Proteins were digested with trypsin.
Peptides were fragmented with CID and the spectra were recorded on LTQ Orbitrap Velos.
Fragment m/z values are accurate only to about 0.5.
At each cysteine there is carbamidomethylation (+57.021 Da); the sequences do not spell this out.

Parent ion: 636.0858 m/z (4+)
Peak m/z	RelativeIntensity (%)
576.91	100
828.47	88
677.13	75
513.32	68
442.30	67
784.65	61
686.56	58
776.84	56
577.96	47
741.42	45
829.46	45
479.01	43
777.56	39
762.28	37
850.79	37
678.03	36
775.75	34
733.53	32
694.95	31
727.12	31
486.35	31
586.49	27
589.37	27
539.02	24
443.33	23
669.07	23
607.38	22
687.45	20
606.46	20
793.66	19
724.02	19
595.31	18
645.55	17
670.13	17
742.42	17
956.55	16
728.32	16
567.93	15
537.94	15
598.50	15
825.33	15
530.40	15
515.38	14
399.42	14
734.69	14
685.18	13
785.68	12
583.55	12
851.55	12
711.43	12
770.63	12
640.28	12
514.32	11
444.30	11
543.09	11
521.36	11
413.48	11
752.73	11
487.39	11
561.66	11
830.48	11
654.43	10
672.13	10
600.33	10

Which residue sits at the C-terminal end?
That is arginine (R).

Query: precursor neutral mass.
M = (m/z − 1.00728) × 4 = 2540.314 Da.

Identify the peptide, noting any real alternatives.
QEDM[Oxidation]KGHFSISIPVKSDIAPVAR, 99%

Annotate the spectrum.
442.30 is y4, 443.33 is y4 iso1, 479.01 is y9++, 513.32 is y5, 514.32 is y5 iso1, 539.02 is b9++, 576.91 is y11++, 677.13 is y13++, 733.53 is y14++, 741.42 is y7, 742.42 is y7 iso1, 762.28 is y21+++, 776.84 is y15++, 793.66 is b14++, 825.33 is b7-NH3, 828.47 is y8, 829.46 is y8 iso1, 850.79 is y16++, 956.55 is y9

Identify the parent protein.
Alpha-2-macroglobulin (A2M, P01023), residues 517 to 539.

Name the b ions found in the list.
b9 and b14.

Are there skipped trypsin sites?
2, on the C-terminal side of K5 and K15.

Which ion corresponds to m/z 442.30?
At m/z 442.30: y4, corresponding to the last 4 residues (PVAR), charge 1+.